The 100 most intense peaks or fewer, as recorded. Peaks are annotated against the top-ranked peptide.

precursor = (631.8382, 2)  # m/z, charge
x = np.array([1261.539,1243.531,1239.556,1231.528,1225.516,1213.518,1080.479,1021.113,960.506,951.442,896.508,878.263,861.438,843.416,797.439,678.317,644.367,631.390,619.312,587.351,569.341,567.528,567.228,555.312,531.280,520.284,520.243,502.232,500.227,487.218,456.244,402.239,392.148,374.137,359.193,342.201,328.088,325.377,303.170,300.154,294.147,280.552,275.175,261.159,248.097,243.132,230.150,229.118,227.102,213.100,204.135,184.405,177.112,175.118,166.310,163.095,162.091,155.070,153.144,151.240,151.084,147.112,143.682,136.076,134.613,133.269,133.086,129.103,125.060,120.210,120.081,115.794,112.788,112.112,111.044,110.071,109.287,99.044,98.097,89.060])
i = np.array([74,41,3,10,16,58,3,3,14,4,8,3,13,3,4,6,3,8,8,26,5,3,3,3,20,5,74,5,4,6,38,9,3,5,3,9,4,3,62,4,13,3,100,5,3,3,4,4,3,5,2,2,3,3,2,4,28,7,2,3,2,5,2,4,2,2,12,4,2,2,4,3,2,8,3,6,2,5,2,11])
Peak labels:
ion	m/z
a1+	112.11
y1-H2O+	129.10
Imm-Y	136.08
y1+	147.11
internal PE	227.10
internal VE	229.12
y2-CH4SO+	230.15
internal EL	243.13
a2+	275.18
y2+	294.15
b2+	303.17
internal VEL	342.20
y3-CH4SO+	359.19
internal PEM[Oxidation]	374.14
b3+	402.24
y4-CH4SO+	456.24
y4-H2O+	502.23
y4+	520.24
b4+	531.28
y5-CH4SO+	555.31
y5+	619.31
b5+	644.37
y7-CH4SO+	797.44
y7+	861.44
y8-CH4SO+	896.51
y8+	960.51
Rank 1: [Delta:H(2)C(2)]-LYVELVPEM[Oxidation]K (0.90)
PTMs: an acetaldehyde adduct on the N-terminus and oxidation on M9 | Mass error: -0.8 ppm | Intensity explained: 50% | Backbone bonds with an ion: 7 of 9 | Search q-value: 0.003 | From protein: Putative S-layer domain protein (NCAV_1577, A0A2K5ASX3) | Taxon: Candidatus Nitrosocaldus | Measured neutral mass: 1261.662 Da | Stretches of unproven order: L1-Y2, P7-E8

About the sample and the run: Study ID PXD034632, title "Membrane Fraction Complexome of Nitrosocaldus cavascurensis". The sample under study is from Candidatus Nitrosocaldus cavascurensis. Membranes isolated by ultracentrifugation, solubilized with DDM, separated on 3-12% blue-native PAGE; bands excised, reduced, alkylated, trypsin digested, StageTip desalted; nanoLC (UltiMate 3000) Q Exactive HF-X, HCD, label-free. Experimental condition: material: cell membrane fraction; medium: freshwater medium with 1 mM ammonium chloride and 1 mM pyruvate; setting: bioreactor batch culture at 68 °C, pH 7.0; extract: n-dodecyl-beta-D-maltoside solubilized membrane proteins, blue-native PAGE gel bands. Protease for the digest: trypsin. Charge deconvolution was applied to those fragments whose charge was readable.